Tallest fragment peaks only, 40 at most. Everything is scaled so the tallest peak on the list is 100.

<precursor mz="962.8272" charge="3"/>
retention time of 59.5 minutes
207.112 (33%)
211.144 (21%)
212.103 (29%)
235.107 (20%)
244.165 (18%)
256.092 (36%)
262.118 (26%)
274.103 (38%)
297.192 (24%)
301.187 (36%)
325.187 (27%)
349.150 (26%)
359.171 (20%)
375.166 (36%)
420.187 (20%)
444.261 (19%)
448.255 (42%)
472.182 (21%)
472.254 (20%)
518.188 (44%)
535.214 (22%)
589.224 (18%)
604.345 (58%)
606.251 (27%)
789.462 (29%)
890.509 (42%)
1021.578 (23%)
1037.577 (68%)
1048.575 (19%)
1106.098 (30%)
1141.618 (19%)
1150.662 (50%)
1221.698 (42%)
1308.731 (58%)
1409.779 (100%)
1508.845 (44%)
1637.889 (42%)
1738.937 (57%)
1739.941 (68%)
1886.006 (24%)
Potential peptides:
1. ADSFNAAGGPLFTEVTSALFTK[+57.0215]GVFGPK: 0.75
2. something unlisted: 0.25
Neutral mass: 2885.460 Da
Fragment ions:
y2+: 244.165
y3+: 301.187
y4+: 448.255
y6+: 604.345
y7+: 789.462
y8+: 890.509
y9+: 1037.577
y10+: 1150.662
y11+: 1221.698
y12+: 1308.731
y13+: 1409.779
y14+: 1508.845
y15+: 1637.889
y16+: 1738.937
y17+: 1886.006
y19++: 1048.575
b3+: 274.103
b5+: 535.214
b6+: 606.251
b3-H2O+: 256.092
b5-NH3+: 518.188
b6-NH3+: 589.224
int SF-CO: 207.112
int PL: 211.144
int GGP: 212.103
int SF: 235.107
int FN: 262.118
int GGPL: 325.187
int SFN: 349.150
int SFNA: 420.187
y16+ M+1: 1739.941

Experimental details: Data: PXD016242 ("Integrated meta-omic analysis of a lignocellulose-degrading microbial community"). Experimental condition: organism: SEM1b microbial consortium (Ruminiclostridium thermocellum, Coprothermobacter proteolyticus, Methanothermobacter thermautotrophicus and others); material: cells from culture; medium: spruce cellulose medium; time: 13 h. Proteolysis: trypsin. Precursors were fragmented using HCD; instrument: Q Exactive.